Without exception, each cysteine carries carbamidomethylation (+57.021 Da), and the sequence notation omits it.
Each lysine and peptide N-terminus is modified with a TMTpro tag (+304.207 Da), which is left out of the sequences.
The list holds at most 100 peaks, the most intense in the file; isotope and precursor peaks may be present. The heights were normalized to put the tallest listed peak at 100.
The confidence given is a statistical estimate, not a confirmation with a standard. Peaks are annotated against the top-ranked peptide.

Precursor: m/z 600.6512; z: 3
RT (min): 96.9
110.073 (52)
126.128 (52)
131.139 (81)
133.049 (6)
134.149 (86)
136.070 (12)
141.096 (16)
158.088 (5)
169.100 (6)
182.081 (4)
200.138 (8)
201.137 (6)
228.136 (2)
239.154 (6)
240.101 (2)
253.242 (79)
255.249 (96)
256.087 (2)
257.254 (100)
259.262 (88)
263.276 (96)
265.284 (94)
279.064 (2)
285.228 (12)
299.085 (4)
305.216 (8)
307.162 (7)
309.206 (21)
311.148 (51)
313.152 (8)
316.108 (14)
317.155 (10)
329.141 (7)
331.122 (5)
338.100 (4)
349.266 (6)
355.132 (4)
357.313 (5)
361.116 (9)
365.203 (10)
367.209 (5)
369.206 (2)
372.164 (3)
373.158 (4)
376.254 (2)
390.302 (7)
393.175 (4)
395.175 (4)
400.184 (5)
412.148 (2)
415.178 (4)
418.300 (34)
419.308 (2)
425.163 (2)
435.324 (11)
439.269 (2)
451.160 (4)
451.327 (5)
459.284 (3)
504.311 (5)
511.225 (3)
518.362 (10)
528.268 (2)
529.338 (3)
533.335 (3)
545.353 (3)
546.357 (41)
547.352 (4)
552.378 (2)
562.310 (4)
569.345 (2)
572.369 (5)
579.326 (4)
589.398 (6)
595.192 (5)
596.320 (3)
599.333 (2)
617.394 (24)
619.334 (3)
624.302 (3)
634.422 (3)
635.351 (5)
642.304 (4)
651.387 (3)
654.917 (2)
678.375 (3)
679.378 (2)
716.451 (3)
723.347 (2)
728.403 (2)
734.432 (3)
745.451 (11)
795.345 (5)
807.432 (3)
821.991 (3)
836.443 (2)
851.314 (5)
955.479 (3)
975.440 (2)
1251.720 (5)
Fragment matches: 316.108 = y2 +CH, 415.178 = y3 +V, 528.268 = y4 +I, 642.304 = y5 +N, 418.300 = b1 +L, 546.357 = b2 +Q, 617.394 = b3 +A, 745.451 = b4 +Q, 529.338 = b2-NH3, 390.302 = a1, 518.362 = a2, 589.398 = a3, 110.073 = imm(H), 305.216 = whole tag, 126.128 = reporter ion, 131.139 = reporter ion, 134.149 = reporter ion
Putative IDs:
* LQAQQDAVNIVCH: fairly confident, 85%
Elemental formula: C70[13C]7H127N21[15N]2O24S
Mass error: -0.2 ppm
Matched intensity: 31%
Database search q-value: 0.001
Measured neutral mass: 1798.932 Da
Order not fixed by the main ion series: Q5-V8, C12-H13

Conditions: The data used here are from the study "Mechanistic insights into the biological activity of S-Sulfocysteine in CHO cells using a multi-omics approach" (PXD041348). The sample originates from Cricetulus griseus. Experimental condition: run type: fraction series; strain: CHO-K1 GS; material: cells; extract: tryptic peptides, high pH reversed-phase fraction; fraction: fraction 2. Proteins were digested with trypsin. The peptides were measured on timsTOF Pro.